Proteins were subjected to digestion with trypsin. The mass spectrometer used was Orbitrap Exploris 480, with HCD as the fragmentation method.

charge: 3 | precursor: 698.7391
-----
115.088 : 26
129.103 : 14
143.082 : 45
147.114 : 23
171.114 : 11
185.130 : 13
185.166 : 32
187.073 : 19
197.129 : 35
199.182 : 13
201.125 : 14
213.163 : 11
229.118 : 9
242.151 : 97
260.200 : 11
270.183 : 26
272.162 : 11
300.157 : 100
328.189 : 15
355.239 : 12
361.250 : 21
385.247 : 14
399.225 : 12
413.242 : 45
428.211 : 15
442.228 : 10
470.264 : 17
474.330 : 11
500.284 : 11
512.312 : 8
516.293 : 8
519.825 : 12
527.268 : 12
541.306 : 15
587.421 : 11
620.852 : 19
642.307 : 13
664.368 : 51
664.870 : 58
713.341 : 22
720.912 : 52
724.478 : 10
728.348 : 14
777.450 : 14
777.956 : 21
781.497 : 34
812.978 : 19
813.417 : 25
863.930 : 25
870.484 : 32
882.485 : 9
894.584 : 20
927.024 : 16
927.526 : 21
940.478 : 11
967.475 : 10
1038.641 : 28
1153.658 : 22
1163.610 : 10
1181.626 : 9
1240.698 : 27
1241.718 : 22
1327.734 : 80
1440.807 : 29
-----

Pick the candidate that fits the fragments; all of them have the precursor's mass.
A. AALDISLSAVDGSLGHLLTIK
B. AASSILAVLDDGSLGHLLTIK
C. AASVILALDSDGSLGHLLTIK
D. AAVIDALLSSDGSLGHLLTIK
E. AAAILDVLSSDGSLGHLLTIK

Select D (AAVIDALLSSDGSLGHLLTIK). Matched b and y ion counts: 12 for A, 12 for B, 14 for C, 26 for D and 18 for E.

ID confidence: 99%
Interpreted peaks: y1 (147.114) | y2 (260.200) | y3 (361.250) | y4 (474.330) | y5 (587.421) | y6 (724.478) | y7 (781.497) | y8 (894.584) | y10 (1038.641) | y10(2+) (519.825) | y11 (1153.658) | y12 (1240.698) | y12(2+) (620.852) | y13 (1327.734) | y13(2+) (664.368) | y14 (1440.807) | y14(2+) (720.912) | y15(2+) (777.450) | y16(2+) (812.978) | y17(2+) (870.484) | y18(2+) (927.024) | b2 (143.082) | b3 (242.151) | b4 (355.239) | b5 (470.264) | b6 (541.306) | y1-18 (129.103) | a2 (115.088) | int. AV (171.114) | int. AL (185.130) | int. VI-28 (185.166) | int. DA (187.073) | int. LS (201.125) | int. VI (213.163) | int. ID (229.118) | int. IDA (300.157) | int. VID (328.189) | int. ALLS (385.247) | int. AVID (399.225) | int. IDAL (413.242) | y13(2+) isotope (664.870) | y15(2+) isotope (777.956) | y18(2+) isotope (927.526)